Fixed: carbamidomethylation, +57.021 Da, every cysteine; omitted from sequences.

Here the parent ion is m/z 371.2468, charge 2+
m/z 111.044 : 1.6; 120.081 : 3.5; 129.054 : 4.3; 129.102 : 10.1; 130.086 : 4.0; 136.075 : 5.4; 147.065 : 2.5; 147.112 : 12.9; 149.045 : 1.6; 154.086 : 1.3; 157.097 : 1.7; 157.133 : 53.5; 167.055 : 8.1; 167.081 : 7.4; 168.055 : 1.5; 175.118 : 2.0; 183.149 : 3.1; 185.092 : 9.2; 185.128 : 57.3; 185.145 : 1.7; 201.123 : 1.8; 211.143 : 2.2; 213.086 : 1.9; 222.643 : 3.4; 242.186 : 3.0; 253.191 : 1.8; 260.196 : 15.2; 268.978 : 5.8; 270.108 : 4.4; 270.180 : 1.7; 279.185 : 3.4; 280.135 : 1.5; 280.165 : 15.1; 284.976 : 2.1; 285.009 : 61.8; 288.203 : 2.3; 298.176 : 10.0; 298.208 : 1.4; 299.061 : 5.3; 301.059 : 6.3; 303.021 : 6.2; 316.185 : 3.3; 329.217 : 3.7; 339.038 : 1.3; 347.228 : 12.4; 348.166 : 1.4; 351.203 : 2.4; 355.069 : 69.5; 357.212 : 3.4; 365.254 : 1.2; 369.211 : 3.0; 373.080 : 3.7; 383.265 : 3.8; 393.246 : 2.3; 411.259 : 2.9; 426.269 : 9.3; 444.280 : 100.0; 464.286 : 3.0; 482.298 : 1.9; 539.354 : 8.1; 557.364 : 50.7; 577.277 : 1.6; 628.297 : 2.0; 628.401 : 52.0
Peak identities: 444.280 y4, 185.128 b2, 157.133 a2, 628.401 y6, 557.364 y5, 260.196 y2, 280.165 IPS-H2O internal, 147.112 y1, 347.228 y3, 129.102 y1-H2O, 298.176 IPS internal, 426.269 y4-H2O, 185.092 PS internal, 539.354 y5-H2O, 167.081 PS-H2O internal, 130.086 y1-NH3, 329.217 y3-H2O, 222.643 y4++, 279.185 y5++, 183.149 IP-CO internal, 369.211 AIPS internal, 242.186 y2-H2O, 464.286 b5-H2O, 411.259 IPSI internal, 211.143 IP internal, 482.298 b5, 201.123 SI internal, 270.180 y5-H2O++, 157.097 PS-CO internal, 298.208 b3
Interpretation: LAIPSIK, weak; LALPSLK, weak
I/L variants: identical fragment masses.
Precursor neutral mass: 740.479 Da

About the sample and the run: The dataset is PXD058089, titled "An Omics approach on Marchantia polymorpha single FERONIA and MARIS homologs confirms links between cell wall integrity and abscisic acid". The specimen is from Marchantia polymorpha. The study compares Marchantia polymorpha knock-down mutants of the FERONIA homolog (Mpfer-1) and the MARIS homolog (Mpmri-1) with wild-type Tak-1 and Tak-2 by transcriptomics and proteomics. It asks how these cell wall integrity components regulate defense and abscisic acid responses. For digestion, trypsin was used. The instrument in this experiment was Q Exactive Plus; ions were fragmented by HCD.